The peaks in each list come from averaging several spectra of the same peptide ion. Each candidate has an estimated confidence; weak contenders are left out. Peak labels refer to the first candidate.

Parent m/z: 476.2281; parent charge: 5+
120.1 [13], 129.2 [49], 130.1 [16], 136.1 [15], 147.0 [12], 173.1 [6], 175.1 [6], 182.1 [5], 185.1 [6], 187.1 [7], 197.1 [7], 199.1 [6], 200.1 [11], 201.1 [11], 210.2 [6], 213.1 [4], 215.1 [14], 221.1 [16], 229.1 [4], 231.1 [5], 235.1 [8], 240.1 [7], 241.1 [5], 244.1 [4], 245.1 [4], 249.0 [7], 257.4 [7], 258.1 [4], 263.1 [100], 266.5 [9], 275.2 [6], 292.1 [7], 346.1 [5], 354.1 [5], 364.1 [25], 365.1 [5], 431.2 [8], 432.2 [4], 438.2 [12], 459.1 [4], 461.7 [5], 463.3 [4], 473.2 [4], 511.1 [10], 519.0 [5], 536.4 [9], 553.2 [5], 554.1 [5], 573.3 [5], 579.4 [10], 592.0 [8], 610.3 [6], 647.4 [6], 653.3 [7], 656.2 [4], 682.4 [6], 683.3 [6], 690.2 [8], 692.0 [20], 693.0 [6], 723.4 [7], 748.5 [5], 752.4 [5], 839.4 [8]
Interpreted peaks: Imm-F at 120.1 | y1-H2O or y2-H2O^2 at 129.2 | Imm-Y at 136.1 | y1 at 147.0 | a2 at 221.1 | b2-H2O at 231.1 | b2 at 249.0 | y2-NH3 at 258.1 | y2 at 275.2 | b3-H2O at 346.1 | b3 at 364.1 | b3 13C at 365.1 | y3 at 438.2 | b4 at 511.1 | y4 at 553.2 | y10^2 at 656.2 | y5 at 682.4 | y11^2 at 692.0 | y12^2 at 748.5
Putative peptide: TFDM(+15.99)IEEIAEKEDKEDYKK (0.99)
Modifications: oxidation on M4
Explained intensity: 36%
Bond coverage: 11 of 18

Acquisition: The biological source of the sample is Zea mays. Fragmentation was done with HCD. Fragment tolerance: 0.5 m/z.